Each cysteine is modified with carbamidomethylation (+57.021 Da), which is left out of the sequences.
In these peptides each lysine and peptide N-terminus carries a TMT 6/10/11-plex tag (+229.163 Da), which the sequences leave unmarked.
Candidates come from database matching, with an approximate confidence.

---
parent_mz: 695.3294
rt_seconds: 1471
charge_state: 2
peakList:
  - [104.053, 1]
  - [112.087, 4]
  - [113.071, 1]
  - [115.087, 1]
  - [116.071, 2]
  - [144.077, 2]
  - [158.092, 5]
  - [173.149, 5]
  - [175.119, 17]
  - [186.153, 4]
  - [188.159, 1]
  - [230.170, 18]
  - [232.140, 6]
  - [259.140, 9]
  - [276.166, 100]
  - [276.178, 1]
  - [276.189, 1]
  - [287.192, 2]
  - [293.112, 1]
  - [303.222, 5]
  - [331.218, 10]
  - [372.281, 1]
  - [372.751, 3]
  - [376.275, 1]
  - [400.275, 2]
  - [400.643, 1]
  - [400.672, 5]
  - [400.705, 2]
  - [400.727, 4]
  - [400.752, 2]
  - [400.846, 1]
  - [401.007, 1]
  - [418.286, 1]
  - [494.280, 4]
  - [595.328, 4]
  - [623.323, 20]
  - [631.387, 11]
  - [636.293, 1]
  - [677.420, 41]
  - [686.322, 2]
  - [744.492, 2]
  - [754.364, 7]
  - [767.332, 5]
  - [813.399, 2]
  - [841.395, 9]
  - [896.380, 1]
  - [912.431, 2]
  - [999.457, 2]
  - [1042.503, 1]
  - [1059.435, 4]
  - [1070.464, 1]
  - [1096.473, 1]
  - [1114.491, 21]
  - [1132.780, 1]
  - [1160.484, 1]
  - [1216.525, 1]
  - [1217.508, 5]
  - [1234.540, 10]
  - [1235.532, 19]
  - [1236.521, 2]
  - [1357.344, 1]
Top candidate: TYEMSASDTR (very strong)
Mods: only the fixed ones
Calculated monoisotopic mass: 1388.6445 Da
Mass error: -0.2 ppm
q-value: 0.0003
Neutral mass: 1388.644 Da
Stretches of unproven order: none
Assignments: 175.119 y1, 276.166 y2, 636.293 y6, 767.332 y7, 896.380 y8, 1059.435 y9, 331.218 b1, 494.280 b2, 623.323 b3, 754.364 b4, 841.395 b5, 912.431 b6, 999.457 b7, 1114.491 b8, 158.092 y1-NH3, 259.140 y2-NH3, 1096.473 b8-H2O, 303.222 a1, 595.328 a3, 813.399 a5, 686.322 p-H2O 2+, 293.112 int YE, 104.053 Imm-M, 112.087 Imm-R-NH3, 230.170 intact tag

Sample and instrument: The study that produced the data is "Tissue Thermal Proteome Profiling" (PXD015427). The sample comes from Rattus norvegicus. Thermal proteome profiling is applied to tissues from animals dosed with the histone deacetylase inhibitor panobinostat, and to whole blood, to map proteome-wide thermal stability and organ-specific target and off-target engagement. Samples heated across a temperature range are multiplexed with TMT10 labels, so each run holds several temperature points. Peptides were generated by digestion with trypsin. Mass spectrometer Q Exactive, fragmentation HCD.